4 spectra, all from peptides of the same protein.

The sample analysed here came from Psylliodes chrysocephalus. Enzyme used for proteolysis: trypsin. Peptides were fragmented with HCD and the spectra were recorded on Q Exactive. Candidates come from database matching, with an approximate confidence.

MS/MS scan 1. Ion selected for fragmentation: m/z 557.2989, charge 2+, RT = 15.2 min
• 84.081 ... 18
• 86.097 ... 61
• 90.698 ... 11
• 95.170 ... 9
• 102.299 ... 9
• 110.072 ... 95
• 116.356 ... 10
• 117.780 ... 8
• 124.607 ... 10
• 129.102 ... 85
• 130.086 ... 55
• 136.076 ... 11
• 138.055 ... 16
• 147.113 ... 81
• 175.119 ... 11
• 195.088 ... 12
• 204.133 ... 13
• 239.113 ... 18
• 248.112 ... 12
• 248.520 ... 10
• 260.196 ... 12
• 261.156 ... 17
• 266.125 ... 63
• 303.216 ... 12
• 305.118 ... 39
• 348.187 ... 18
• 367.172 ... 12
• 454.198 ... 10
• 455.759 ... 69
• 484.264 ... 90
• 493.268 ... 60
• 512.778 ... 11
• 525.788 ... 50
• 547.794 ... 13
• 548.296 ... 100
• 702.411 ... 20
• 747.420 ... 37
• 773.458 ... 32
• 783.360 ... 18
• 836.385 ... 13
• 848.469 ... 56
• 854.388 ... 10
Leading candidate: AGHTSTVEALK - 0.99
Peaks accounted for:
mz,ion
84.081,immonium K-NH3
86.097,immonium L/I
110.072,immonium H
129.102,y1-H2O
130.086,y1-NH3
147.113,y1
195.088,internal GH
239.113,internal HT
248.112,b3-H2O
260.196,y2
266.125,b3
367.172,b4
454.198,b5
484.264,y9-H2O^2+
493.268,y9^2+
512.778,y10-H2O^2+
548.296,p-H2O^2+
747.420,y7
783.360,b8
836.385,b9-H2O
848.469,y8
854.388,b9

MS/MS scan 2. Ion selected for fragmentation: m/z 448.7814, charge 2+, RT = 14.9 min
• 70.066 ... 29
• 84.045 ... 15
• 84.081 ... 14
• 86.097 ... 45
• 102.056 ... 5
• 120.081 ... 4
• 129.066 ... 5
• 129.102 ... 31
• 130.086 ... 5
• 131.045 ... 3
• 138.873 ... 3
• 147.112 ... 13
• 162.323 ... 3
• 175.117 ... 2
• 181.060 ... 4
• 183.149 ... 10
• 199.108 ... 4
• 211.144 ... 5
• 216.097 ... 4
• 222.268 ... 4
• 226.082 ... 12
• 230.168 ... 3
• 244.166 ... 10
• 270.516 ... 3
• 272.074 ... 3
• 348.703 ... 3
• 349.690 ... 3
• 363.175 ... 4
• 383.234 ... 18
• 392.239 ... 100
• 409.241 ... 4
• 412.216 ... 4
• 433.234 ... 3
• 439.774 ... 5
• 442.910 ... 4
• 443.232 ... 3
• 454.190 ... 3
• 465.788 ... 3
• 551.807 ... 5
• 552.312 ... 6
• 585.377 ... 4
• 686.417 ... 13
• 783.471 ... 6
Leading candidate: LPTNVKPK - 0.95
Peaks accounted for:
mz,ion
70.066,immonium P
84.081,immonium K-NH3
86.097,immonium L/I
129.102,y1-H2O
130.086,y1-NH3
147.112,y1
183.149,a2
199.108,internal PT
211.144,b2
216.097,internal TN
244.166,y2
383.234,y7-H2O^2+
392.239,y7^2+
412.216,internal PTNV
439.774,p-H2O^2+
585.377,y5
686.417,y6
783.471,y7

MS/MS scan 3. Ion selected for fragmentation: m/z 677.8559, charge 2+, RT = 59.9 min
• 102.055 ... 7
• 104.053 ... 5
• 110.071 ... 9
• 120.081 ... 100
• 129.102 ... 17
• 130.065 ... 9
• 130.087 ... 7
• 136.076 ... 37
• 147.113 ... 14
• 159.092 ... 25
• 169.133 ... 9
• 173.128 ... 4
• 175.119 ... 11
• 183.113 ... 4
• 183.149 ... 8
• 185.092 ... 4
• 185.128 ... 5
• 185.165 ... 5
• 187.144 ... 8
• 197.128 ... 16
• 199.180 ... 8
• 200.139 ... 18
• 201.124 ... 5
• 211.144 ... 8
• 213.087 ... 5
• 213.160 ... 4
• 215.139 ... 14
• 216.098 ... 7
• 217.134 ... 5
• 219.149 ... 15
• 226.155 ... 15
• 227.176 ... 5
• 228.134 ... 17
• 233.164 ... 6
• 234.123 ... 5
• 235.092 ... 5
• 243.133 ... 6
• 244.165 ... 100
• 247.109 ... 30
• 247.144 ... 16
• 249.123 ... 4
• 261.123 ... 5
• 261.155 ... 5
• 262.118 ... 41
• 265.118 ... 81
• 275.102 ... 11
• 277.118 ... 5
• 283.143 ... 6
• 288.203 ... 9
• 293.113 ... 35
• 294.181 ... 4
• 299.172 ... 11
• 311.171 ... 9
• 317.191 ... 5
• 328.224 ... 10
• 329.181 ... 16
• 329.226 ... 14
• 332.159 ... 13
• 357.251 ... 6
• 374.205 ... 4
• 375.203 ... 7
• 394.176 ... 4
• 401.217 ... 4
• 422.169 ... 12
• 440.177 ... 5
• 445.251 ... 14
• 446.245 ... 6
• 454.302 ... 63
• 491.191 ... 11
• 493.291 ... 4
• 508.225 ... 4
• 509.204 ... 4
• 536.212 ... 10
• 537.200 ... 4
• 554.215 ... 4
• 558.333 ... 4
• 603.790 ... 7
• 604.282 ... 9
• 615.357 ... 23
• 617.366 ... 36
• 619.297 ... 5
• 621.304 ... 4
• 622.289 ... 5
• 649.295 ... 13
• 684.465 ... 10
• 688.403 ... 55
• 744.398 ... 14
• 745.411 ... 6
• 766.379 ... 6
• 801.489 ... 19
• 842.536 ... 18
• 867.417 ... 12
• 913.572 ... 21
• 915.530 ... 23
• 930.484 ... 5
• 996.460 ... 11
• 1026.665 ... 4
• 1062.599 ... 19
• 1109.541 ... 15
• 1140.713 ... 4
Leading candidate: EYFNIAYPLPK - 0.99
Peaks accounted for:
mz,ion
102.055,a1
120.081,immonium F
129.102,y1-H2O
130.087,y1-NH3
136.076,immonium Y
147.113,y1
183.149,internal PL-CO
185.128,internal IA
200.139,internal NI-CO
211.144,internal PL
226.155,y2-H2O
228.134,internal NI
234.123,internal FN-CO
244.165,y2
261.123,internal YP
262.118,internal FN
265.118,a2
275.102,b2-H2O
293.113,b2
299.172,internal NIA
332.159,internal AYP
357.251,y3
374.205,internal YPL
375.203,internal FNI
422.169,b3-H2O
440.177,b3
454.302,y4
536.212,b4-H2O
537.200,b4-NH3
617.366,y5
649.295,b5-H2O
688.403,y6
801.489,y7
915.530,y8
1062.599,y9

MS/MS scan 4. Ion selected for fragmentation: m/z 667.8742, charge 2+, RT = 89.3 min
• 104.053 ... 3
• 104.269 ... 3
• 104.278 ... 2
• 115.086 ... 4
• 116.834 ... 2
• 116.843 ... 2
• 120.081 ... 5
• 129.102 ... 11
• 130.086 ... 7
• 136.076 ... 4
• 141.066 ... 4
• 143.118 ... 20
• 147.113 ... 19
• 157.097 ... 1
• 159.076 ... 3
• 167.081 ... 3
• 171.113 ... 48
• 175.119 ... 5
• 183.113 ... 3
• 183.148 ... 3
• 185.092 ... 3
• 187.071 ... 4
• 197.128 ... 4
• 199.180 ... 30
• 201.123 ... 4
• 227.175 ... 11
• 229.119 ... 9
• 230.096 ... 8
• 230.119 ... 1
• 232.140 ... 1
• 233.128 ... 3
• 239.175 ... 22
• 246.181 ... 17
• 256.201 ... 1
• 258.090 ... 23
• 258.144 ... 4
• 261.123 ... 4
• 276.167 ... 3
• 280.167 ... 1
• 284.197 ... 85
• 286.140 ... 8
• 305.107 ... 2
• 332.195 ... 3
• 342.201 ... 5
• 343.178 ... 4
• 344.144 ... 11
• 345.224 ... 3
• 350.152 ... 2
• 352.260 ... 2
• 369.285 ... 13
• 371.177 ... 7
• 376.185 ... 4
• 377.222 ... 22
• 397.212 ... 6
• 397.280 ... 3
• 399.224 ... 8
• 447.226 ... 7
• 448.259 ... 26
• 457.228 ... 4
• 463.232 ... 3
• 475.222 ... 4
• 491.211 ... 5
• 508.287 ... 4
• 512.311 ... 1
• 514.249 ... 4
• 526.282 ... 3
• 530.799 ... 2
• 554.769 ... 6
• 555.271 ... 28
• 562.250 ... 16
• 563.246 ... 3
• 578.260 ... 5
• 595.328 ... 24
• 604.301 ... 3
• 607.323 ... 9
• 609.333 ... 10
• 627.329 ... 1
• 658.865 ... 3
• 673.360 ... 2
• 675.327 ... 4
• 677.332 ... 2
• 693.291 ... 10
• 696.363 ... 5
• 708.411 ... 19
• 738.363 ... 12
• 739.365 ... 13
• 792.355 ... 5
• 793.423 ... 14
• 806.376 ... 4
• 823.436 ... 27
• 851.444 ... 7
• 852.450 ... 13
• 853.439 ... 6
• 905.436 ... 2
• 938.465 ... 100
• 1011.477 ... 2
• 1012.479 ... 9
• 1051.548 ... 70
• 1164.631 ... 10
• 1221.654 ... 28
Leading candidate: LGLLDDLFAMVK - 0.99
Peaks accounted for:
mz,ion
104.053,immonium M
120.081,immonium F
129.102,y1-H2O
130.086,y1-NH3
143.118,a2
147.113,y1
171.113,b2
199.180,internal LL-CO
201.123,internal LD-CO
227.175,internal LL
229.119,internal LD
230.119,internal LD 13C
246.181,y2
256.201,a3
284.197,b3
332.195,internal LFA
342.201,internal LLD
344.144,internal LDD
350.152,internal FAM
369.285,a4
376.185,internal DLF
377.222,y3
397.280,b4
399.224,internal GLLD
447.226,internal DLFA
448.259,y4
457.228,internal LLDD
491.211,internal DDLF
512.311,b5
526.282,y9^2+
595.328,y5
627.329,b6
658.865,p-H2O^2+
708.411,y6
823.436,y7
938.465,y8
1051.548,y9
1164.631,y10
1221.654,y11

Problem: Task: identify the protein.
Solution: Aminopeptidase (PSYICH_LOCUS6241, A0A9P0CUU5).

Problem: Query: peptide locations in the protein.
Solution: LPTNVKPK (112-119), EYFNIAYPLPK (347-357), LGLLDDLFAMVK (669-680), AGHTSTVEALK (681-691).

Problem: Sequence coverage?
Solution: Residue count: 42 covered of 963 total (4%).